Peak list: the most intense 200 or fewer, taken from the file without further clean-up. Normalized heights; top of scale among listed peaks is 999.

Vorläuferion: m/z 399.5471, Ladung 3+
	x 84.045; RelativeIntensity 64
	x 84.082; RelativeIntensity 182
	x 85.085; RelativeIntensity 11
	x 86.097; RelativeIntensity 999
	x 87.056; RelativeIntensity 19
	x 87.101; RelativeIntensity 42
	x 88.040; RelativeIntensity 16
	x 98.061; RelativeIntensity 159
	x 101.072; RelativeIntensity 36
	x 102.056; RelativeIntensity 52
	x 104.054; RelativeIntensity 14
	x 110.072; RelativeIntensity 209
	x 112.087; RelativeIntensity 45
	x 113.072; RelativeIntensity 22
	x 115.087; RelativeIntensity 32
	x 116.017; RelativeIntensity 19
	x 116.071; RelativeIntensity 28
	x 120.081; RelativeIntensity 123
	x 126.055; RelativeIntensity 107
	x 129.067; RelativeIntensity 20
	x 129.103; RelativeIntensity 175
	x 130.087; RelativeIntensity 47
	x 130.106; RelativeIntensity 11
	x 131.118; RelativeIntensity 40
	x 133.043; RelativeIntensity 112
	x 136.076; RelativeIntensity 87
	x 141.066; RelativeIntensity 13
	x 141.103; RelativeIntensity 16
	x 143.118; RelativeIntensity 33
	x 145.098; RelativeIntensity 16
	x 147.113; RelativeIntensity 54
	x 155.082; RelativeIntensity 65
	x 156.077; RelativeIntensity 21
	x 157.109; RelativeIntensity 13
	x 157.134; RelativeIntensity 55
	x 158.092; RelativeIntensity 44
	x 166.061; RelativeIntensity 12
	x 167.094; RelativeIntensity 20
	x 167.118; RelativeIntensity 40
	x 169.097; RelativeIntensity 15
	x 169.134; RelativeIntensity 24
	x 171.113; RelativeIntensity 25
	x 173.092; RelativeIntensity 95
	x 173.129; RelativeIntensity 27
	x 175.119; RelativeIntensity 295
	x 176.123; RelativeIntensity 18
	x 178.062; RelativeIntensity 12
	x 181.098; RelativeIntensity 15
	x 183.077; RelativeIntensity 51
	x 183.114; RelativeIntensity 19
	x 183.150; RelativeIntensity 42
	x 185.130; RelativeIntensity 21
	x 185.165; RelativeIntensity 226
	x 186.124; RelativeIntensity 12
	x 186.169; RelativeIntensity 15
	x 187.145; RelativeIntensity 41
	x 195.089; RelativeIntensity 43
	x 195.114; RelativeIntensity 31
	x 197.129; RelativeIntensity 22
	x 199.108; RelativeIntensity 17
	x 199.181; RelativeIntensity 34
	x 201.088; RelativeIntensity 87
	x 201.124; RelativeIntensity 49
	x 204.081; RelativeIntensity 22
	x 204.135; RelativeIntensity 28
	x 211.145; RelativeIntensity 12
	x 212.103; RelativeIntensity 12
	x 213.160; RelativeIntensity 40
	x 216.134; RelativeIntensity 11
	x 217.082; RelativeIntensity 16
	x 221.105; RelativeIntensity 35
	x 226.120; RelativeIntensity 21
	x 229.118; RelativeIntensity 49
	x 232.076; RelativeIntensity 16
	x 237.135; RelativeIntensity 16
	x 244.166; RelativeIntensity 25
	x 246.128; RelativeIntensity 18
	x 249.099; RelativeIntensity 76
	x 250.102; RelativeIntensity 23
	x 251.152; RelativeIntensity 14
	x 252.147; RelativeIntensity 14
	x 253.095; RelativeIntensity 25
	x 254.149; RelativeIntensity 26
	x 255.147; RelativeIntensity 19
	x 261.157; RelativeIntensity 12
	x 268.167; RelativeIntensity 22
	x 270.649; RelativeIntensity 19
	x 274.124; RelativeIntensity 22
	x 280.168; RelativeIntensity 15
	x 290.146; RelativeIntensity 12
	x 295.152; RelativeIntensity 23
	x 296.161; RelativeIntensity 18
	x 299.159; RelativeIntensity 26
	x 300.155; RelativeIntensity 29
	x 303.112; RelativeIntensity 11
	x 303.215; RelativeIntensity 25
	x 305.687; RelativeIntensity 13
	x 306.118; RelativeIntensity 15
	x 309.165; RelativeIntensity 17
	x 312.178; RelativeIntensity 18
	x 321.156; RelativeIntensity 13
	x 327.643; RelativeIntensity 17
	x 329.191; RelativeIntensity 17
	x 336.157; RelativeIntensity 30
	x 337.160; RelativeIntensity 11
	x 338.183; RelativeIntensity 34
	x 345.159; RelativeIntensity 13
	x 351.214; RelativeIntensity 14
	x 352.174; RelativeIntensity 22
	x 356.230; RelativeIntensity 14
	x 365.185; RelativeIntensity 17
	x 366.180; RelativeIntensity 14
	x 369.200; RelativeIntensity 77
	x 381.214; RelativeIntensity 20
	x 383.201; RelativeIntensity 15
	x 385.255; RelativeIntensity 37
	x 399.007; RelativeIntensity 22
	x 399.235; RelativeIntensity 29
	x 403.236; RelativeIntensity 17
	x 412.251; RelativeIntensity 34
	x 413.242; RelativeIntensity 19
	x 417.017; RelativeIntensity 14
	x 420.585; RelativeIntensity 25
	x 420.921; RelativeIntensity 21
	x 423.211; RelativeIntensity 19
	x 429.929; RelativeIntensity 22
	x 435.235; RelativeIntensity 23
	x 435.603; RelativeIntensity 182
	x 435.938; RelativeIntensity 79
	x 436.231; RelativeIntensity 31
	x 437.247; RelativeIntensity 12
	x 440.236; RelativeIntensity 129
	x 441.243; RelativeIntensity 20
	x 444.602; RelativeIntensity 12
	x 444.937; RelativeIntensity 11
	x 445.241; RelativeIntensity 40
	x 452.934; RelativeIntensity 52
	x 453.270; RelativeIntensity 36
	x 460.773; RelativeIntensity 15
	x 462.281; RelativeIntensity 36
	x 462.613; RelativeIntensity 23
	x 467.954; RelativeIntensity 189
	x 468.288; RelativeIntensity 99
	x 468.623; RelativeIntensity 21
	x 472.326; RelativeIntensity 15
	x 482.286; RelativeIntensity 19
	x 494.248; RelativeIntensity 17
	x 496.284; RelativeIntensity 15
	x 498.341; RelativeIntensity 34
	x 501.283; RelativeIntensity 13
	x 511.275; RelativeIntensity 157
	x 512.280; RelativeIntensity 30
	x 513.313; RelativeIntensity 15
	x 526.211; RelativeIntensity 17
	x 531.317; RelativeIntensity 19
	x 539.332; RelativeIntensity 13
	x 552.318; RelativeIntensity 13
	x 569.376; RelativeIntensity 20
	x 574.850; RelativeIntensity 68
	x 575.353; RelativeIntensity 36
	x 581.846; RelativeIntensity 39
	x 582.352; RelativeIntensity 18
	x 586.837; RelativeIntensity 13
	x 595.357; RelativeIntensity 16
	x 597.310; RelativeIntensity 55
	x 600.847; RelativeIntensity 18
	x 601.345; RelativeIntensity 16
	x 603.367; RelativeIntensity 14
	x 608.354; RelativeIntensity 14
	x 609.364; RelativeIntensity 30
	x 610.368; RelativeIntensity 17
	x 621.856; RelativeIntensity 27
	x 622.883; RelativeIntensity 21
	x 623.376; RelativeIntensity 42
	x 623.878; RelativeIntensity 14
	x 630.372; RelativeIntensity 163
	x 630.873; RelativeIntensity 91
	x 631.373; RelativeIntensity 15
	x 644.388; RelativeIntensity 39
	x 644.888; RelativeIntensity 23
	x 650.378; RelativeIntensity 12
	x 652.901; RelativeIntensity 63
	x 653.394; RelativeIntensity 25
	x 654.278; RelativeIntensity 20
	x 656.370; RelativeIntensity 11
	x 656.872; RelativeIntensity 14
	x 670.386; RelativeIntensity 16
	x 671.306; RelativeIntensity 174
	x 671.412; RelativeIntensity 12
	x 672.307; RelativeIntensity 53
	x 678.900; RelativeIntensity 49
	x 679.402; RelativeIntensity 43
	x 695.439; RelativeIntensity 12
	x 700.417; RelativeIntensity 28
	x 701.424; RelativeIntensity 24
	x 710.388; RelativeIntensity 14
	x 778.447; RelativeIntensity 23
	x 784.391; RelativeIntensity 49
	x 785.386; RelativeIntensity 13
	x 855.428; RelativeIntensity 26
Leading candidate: LVEALC(cam)AAGHR
Confidence in the match: secure
Chemical formula: C50H85N17O15S
Precursor mass error: +5.3 ppm
Share of listed intensity explained: 36%
Bond coverage: 9 of 10
Source protein: Thymidylate kinase (DTYMK, P23919)
Order taken from the database: L1-V2
Ion assignments: 175.119 -> y1, 312.178 -> y2, 369.200 -> y3, 440.236 -> y4, 511.275 -> y5, 671.306 -> y6, 336.157 -> y6++, 784.391 -> y7, 855.428 -> y8, 213.160 -> b2, 413.242 -> b4, 157.109 -> y1-H2O, 158.092 -> y1-NH3, 295.152 -> y2-NH3, 352.174 -> y3-NH3, 423.211 -> y4-NH3, 494.248 -> y5-NH3, 654.278 -> y6-NH3, 327.643 -> y6-NH3++, 185.165 -> a2, 300.155 -> internal VEA, 303.112 -> internal C(cam)AA, 345.159 -> internal ALC(cam), 84.045 -> Imm-E-H2O, 86.097 -> Imm-L/I, 102.056 -> Imm-E, 110.072 -> Imm-H, 112.087 -> Imm-R-NH3, 133.043 -> Imm-C(cam), 87.101 -> Imm-L/I 13C, 176.123 -> y1 13C, 186.169 -> a2 13C, 441.243 -> y4 13C, 512.280 -> y5 13C, 672.307 -> y6 13C

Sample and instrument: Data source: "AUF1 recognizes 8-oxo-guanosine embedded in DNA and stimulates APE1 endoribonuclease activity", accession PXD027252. The sample originates from Homo sapiens. Sample details: treatment: bait: dsDNA with 8-oxo-riboG. The peptides result from digestion with trypsin. The peptide ions were fragmented by HCD; the mass spectrometer was Q Exactive.